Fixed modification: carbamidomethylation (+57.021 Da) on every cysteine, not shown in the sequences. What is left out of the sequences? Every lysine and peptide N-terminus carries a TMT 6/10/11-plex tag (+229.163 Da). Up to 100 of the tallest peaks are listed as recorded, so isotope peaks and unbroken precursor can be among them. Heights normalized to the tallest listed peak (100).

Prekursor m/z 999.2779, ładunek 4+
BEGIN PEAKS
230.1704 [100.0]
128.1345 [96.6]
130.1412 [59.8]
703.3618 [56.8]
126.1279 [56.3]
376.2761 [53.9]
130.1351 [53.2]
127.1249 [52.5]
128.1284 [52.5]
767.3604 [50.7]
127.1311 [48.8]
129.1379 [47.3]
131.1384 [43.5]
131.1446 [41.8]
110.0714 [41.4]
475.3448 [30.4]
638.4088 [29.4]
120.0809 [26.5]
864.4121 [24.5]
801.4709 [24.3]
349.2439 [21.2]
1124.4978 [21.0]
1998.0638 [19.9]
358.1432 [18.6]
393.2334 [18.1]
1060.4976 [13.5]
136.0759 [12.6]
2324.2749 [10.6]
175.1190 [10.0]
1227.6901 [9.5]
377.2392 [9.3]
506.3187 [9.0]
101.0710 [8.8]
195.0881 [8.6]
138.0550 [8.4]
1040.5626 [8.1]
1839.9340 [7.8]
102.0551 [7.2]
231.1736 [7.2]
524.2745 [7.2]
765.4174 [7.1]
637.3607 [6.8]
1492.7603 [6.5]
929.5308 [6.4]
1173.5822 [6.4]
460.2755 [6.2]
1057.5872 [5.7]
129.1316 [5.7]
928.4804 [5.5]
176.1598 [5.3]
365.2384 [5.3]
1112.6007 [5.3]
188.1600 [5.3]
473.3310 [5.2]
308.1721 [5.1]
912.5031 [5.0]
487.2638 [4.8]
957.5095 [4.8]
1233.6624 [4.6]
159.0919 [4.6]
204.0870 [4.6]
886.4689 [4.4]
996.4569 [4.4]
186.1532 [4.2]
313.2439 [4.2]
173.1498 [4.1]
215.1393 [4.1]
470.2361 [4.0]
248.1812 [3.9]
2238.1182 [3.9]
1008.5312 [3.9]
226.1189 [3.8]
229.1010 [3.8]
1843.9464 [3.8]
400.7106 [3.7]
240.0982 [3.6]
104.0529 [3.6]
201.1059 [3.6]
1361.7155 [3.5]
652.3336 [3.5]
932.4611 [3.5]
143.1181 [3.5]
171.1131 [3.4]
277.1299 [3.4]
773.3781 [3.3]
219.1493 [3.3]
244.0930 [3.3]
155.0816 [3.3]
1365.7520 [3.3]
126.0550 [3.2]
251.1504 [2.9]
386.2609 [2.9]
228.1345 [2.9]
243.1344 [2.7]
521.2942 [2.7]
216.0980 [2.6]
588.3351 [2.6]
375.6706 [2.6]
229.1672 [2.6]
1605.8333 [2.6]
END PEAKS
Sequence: FM(ox)QDPMEIFVDDETKLTLHGLQQYYVK with an M+2 precursor
Confidence: very high, 99%
Other candidates: none
Modifications: oxidation on M2
Chemical formula: C174[13C]12H286N37[15N]3O52S2
Monoisotopic mass: 3991.0720 Da
Intensity explained: 83%
Backbone bonds with an ion: 13 of 26
Stretches of unproven order: M6-E7, I8-H19, G20-L21
Fragment ions: 101.0710 is Q immonium, 102.0551 is E immonium, 104.0529 is M immonium, 110.0714 is H immonium, 120.0809 is F immonium, 126.1279 is reporter, 127.1249 is reporter, 127.1311 is reporter, 128.1284 is reporter, 128.1345 is reporter, 129.1316 is reporter, 129.1379 is reporter, 130.1351 is reporter, 130.1412 is reporter, 131.1384 is reporter, 131.1446 is reporter, 136.0759 is Y immonium, 143.1181 is int(GL-CO), 171.1131 is int(GL), 195.0881 is int(HG), 201.1059 is int(PM-CO), 215.1393 is int(LT), 216.0980 is int(QD-CO), 229.1010 is int(PM), 230.1704 is intact tag, 231.1736 is intact tag M+1, 243.1344 is int(EI), 244.0930 is int(QD), 251.1504 is int(LH), 308.1721 is int(LHG), 349.2439 is a1, 358.1432 is int(PME), 376.2761 is y1, 377.2392 is b1, 460.2755 is b2-CH4SO, 475.3448 is y2, 524.2745 is b2, 588.3351 is b3-CH4SO, 638.4088 is y3, 652.3336 is b3, 703.3618 is b4-CH4SO, 767.3604 is b4, 801.4709 is y4, 864.4121 is b5, 912.5031 is y5-NH3, 929.5308 is y5, 1040.5626 is y6-NH3, 1057.5872 is y6, 1060.4976 is b7-CH4SO, 1124.4978 is b7, 1173.5822 is b8-CH4SO, 1227.6901 is y8

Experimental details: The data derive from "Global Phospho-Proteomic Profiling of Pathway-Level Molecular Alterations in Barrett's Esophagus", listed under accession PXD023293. Sample origin: Homo sapiens. The sample: material: esophageal biopsy; multiplexed: Barrett's esophagus, paired adjacent normal and non-Barrett's control biopsies. Enzyme: trypsin. Instrument for these spectra: Q Exactive HF-X. Fragment peaks have been charge-reduced to 1+ wherever their charge could be determined.